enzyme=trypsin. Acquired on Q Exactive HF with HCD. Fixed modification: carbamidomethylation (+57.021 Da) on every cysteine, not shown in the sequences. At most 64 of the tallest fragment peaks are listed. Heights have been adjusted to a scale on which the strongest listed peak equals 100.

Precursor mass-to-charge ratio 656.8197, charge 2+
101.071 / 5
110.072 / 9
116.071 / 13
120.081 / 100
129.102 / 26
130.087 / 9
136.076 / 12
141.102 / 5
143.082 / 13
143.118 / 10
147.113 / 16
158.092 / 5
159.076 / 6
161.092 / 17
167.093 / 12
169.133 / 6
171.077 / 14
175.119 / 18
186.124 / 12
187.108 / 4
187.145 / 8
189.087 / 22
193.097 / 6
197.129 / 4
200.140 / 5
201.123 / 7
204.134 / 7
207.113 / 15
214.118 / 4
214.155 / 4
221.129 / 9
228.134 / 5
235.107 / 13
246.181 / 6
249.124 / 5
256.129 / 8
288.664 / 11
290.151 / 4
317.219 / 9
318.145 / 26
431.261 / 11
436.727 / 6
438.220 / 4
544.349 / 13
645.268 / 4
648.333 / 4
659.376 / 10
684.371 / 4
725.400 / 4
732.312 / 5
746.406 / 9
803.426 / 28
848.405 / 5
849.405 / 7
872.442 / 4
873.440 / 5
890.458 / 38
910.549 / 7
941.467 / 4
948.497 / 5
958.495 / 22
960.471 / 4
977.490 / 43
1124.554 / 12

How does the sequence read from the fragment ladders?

The precursor m/z of 656.8197 at charge 2+ translates to a neutral mass of 1311.625 Da.

Series: y; read from: C-terminus; start: water plus a proton (19.018):
y1 147.113: +128.095 = K
y2 246.181: +99.068 = V
y3 317.219: +71.038 = A
y4 431.261: +114.042 = N
y5 544.349: +113.088 = L/I
y6 659.376: +115.027 = D
y7 746.406: +87.030 = S
y8 803.426: +57.020 = G
y9 890.458: +87.032 = S
y10 977.490: +87.032 = S
y11 1124.554: +147.064 = F
How far from the last y ion to MH+? 188.08 = possibly G + M, or S + T

Together the steps give (188.08 Da)FSSGSDLNAVK, with each open stretch written as its mass. L = Leu or Ile.

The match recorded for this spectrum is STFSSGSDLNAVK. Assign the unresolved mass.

Gap 188.08 -> ST (188.080)
Total: 1311.631 Da calculated, 1311.625 Da from the precursor.

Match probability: 99%
Identified fragments: 147.113: y1, 246.181: y2, 317.219: y3, 431.261: y4, 544.349: y5, 659.376: y6, 746.406: y7, 803.426: y8, 890.458: y9, 977.490: y10, 1124.554: y11, 189.087: b2, 129.102: y1-H2O, 130.087: y1-NH3, 872.442: y9-H2O, 436.727: y9-H2O(2+), 960.471: y10-NH3, 171.077: b2-H2O, 318.145: b3-H2O, 161.092: a2, 200.140: internal LN-CO, 207.113: internal FS-CO, 221.129: internal TF-CO, 228.134: internal LN, 235.107: internal FS, 249.124: internal TF, 120.081: immonium F